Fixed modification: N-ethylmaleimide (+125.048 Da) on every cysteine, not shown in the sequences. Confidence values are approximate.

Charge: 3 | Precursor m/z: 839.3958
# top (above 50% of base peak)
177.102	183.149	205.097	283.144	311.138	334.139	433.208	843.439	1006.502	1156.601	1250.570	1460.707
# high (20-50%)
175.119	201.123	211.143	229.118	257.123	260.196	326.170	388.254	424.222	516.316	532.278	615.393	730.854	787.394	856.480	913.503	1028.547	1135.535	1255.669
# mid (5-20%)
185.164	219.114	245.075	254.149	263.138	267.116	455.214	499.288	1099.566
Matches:
* GFEVVYMTEPIDEYCVQQLK 0.99
Chemical formula: C114H170N24O36S2 | Theoretical neutral mass: 2515.1651 Da | Error: +0.2 ppm | Intensity explained: 66% | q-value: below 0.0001
What each peak is:
a2 177.102
int PI-28 183.149
int EV-28 201.123
b2 205.097
int PI 211.143
int EV 229.118
int DE 245.075
int QQ 257.123
y2 260.196
int VY 263.138
int PID 326.170
b3 334.139
y3 388.254
b4 433.208
int EPID 455.214
y4-17 499.288
y4 516.316
b5 532.278
y11(2+) 730.854
y6 843.439
y7 1006.502
y8 1135.535
y9 1250.570
y11 1460.707

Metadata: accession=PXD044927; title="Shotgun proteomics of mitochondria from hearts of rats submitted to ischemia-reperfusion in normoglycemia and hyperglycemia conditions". Organism(s): Rattus norvegicus. Sample conditions: material: cardiac mitochondria; treatment: ex vivo ischemia-reperfusion; medium: hyperglycemic Krebs-Henseleit buffer. Protease: trypsin. Acquisition was done on Q Exactive HF.